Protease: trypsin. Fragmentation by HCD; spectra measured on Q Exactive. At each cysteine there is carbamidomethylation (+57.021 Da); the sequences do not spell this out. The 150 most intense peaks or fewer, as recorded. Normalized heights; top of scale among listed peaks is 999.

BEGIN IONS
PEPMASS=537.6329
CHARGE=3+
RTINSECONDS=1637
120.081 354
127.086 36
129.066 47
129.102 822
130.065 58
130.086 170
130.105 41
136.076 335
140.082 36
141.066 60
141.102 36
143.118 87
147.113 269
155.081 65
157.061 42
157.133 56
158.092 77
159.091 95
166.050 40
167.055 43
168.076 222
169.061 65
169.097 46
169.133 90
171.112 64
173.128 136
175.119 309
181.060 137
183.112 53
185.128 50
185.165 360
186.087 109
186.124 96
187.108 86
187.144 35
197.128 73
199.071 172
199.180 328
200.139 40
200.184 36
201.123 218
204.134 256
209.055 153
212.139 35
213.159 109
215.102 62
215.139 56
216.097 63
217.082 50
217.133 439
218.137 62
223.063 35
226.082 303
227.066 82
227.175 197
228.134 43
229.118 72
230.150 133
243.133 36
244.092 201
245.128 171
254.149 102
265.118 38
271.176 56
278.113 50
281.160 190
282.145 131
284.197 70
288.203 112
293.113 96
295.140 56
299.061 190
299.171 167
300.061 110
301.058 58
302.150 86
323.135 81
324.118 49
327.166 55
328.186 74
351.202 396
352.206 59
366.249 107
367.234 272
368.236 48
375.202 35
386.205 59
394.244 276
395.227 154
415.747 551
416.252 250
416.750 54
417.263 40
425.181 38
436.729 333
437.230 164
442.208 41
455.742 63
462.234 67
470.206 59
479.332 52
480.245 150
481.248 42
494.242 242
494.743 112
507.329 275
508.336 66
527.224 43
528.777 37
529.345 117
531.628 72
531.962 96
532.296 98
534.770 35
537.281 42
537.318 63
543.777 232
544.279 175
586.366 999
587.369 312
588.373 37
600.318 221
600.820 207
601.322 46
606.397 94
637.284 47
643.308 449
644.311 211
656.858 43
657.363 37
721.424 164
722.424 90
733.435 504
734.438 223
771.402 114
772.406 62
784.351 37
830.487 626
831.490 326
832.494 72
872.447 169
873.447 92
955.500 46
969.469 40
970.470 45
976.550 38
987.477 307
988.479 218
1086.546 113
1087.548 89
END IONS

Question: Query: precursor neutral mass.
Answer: Result 1609.877 Da; calc: (m/z − 1.00728) × 3.

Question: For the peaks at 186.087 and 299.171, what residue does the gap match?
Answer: A gap of 113.084 fits leucine or isoleucine (L/I), residue mass 113.084.

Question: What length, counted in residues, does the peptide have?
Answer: 14 residues long.

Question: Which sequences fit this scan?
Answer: QGLILVDTKYEFGK
Chance of being right: 0.99
Other contenders: -

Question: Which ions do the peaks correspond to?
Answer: 120.081 (imm. F) | 129.102 (y1-H2O) | 130.086 (y1-NH3) | 130.105 (y1-H2O isotope) | 136.076 (imm. Y) | 147.113 (y1) | 158.092 (a2) | 168.076 (b2-H2O) | 169.061 (b2-NH3) | 186.087 (b2) | 186.124 (y2-H2O) | 187.108 (y2-NH3) | 204.134 (y2) | 271.176 (a3) | 281.160 (b3-H2O) | 282.145 (b3-NH3) | 284.197 (GLI internal) | 299.171 (b3) | 328.186 (LVD internal) | 351.202 (y3) | 352.206 (y3 isotope) | 386.205 (y6 2+) | 394.244 (b4-H2O) | 395.227 (b4-NH3) | 436.729 (y7 2+) | 437.230 (y7 2+ isotope) | 462.234 (y4-H2O) | 480.245 (y4) | 481.248 (y4 isotope) | 494.242 (y8 2+) | 494.743 (y8 2+ isotope) | 507.329 (b5-H2O) | 508.336 (b5-H2O isotope) | 531.628 (p-H2O 3+) | 531.962 (p-H2O 3+ isotope) | 532.296 (p-H2O 3+ 2nd isotope) | 534.770 (y9-H2O 2+) | 543.777 (y9 2+) | 544.279 (y9 2+ isotope) | 600.318 (y10 2+) | 600.820 (y10 2+ isotope) | 601.322 (y10 2+ 2nd isotope) | 606.397 (b6-H2O) | 643.308 (y5) | 644.311 (y5 isotope) | 656.858 (y11 2+) | 657.363 (y11 2+ isotope) | 721.424 (b7-H2O) | 722.424 (b7-H2O isotope) | 771.402 (y6) | 772.406 (y6 isotope) | 872.447 (y7) | 873.447 (y7 isotope) | 969.469 (y8-H2O) | 970.470 (y8-H2O isotope) | 987.477 (y8) | 988.479 (y8 isotope) | 1086.546 (y9) | 1087.548 (y9 isotope)

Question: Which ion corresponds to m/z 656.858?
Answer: The m/z 656.858 peak is y11 2+, meaning the last 11 residues (ILVDTKYEFGK), charge 2+.